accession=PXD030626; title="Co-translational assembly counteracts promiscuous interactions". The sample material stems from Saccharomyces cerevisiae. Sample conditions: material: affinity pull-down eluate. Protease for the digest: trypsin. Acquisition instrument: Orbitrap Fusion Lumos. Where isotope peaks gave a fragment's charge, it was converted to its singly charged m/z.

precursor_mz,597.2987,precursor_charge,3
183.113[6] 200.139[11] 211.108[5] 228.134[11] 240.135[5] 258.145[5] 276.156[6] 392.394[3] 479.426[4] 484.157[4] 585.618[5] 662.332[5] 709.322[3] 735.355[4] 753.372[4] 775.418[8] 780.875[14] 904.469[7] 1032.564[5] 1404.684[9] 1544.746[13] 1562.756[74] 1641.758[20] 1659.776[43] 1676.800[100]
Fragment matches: 200.139 is a2+; 211.108 is b2-NH3+; 228.134 is b2+; 258.145 is y2-H2O+; 276.156 is y2+; 662.332 is y5+; 753.372 is y12++; 775.418 is y6+; 904.469 is y7+; 1032.564 is y8+; 1404.684 is y11+; 1544.746 is y13-H2O+; 1562.756 is y13+; 1659.776 is y14-NH3+; 1676.800 is y14+
Interpretation: INGTNEEKEIEEKEK
ID confidence: 0.99
Close rivals: none found
Modifications: none; Formula: C74H124N20O31; Theoretical neutral mass: 1788.8741 Da; Explained intensity: 82%; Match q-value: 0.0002; Protein: Conserved oligomeric Golgi complex subunit 8 (COG8, Q04632); Location: 371-385; Neutral mass: 1788.874 Da; Residues whose order the peaks leave open: N5-E7, E11-K13, E14-K15